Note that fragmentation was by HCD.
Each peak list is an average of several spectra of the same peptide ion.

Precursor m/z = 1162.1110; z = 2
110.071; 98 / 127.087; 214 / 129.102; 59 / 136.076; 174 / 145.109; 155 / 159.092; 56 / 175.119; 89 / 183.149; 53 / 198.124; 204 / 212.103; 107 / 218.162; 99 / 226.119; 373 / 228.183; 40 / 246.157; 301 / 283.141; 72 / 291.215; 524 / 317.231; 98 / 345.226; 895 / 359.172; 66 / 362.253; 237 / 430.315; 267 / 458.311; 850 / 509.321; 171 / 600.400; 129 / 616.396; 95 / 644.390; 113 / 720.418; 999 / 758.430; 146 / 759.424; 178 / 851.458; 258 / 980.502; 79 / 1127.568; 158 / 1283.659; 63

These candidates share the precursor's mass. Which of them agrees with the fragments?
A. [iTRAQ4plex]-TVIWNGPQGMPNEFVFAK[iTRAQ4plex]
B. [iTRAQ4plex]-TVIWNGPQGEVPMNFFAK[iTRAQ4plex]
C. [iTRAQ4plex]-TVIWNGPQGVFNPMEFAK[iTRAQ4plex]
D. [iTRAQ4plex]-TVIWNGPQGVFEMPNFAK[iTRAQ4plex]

D fits best. Series b and y, matched ions: 9 for A, 9 for B, 11 for C and 13 for D.

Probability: 0.99
Interpreted peaks: tag ion 145.109; W immonium 159.092; internal PQ-CO 198.124; internal PN 212.103; a1 218.162; internal PQ 226.119; b1 246.157; internal GPQ 283.141; y1 291.215; a2 317.231; b2 345.226; internal PNF 359.172; y2 362.253; a3 430.315; b3 458.311; y3 509.321; a4 616.396; b4 644.390; y5 720.418; b5 758.430; y6 851.458; y7 980.502; y8 1127.568; y10 1283.659